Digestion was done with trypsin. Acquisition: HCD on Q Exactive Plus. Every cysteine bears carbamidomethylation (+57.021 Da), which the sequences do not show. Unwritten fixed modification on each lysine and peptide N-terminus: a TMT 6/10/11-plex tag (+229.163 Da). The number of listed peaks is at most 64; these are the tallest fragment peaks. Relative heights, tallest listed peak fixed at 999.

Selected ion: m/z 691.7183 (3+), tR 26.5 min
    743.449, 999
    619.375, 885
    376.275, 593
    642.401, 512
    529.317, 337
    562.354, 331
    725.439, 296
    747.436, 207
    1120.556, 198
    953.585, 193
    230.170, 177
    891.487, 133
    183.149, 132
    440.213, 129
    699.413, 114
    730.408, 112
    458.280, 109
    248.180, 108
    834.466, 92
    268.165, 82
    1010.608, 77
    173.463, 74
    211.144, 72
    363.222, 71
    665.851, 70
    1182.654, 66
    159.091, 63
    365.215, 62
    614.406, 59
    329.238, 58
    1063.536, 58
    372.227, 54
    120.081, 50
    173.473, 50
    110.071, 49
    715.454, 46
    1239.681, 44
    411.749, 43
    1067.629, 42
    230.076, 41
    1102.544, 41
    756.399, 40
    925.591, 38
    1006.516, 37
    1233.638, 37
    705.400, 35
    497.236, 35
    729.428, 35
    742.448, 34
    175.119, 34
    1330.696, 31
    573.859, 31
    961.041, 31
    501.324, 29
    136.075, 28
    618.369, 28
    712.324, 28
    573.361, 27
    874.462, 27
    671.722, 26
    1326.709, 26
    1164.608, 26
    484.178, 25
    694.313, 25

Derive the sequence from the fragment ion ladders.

The precursor sits at m/z 691.7183 with charge 3+, so the neutral mass is 2072.133 Da.

From the C-terminus, the y series, with water plus one proton (19.018) as its origin:
y1 376.275: +357.257 = K(+229.16)
y2 562.354: +186.079 = W
y3 619.375: +57.021 = G
y4 747.436: +128.061 = Q
y5 834.466: +87.030 = S
y6 891.487: +57.021 = G
y7 1006.516: +115.029 = D
y8 1063.536: +57.020 = G
y9 1120.556: +57.020 = G
y10 1233.638: +113.082 = L/I
y11 1330.696: +97.058 = P
MH+ minus the last y ion: 742.44 = an unassigned stretch

Reading from the N-terminal end, the b series starts at a proton (1.007):
b1 329.238: +328.231 = V with the terminal +229.16
b2 458.280: +129.042 = E
b3 529.317: +71.037 = A
b4 642.401: +113.084 = L/I
b5 743.449: +101.048 = T
b7 953.585: +210.136 = a mass that would fit L/I + P
b8 1010.608: +57.023 = G
b9 1067.629: +57.021 = G
b10 1182.654: +115.025 = D
b11 1239.681: +57.027 = G
b12 1326.709: +87.028 = S

Matched peptide: VEAITPLGGDGSQGWK. Calculated mass: 2072.131 Da. The ladders do not distinguish L from I.

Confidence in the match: 99%
Fragment annotation: 159.091 -> imm(W), 183.149 -> internal PL-CO, 211.144 -> internal PL, 230.076 -> internal GGD, 230.170 -> intact tag, 268.165 -> internal PLG, 329.238 -> b1, 376.275 -> y1, 440.213 -> internal PLGGD, 458.280 -> b2, 497.236 -> internal PLGGDG, 501.324 -> a3, 529.317 -> b3, 562.354 -> y2, 614.406 -> a4, 619.375 -> y3, 642.401 -> b4, 665.851 -> y11++, 715.454 -> a5, 725.439 -> b5-H2O, 729.428 -> y4-H2O, 730.408 -> y4-NH3, 743.449 -> b5, 747.436 -> y4, 834.466 -> y5, 874.462 -> y6-NH3, 891.487 -> y6, 925.591 -> a7, 953.585 -> b7, 1006.516 -> y7, 1010.608 -> b8, 1063.536 -> y8, 1067.629 -> b9, 1102.544 -> y9-H2O, 1120.556 -> y9, 1182.654 -> b10, 1233.638 -> y10, 1239.681 -> b11, 1326.709 -> b12, 1330.696 -> y11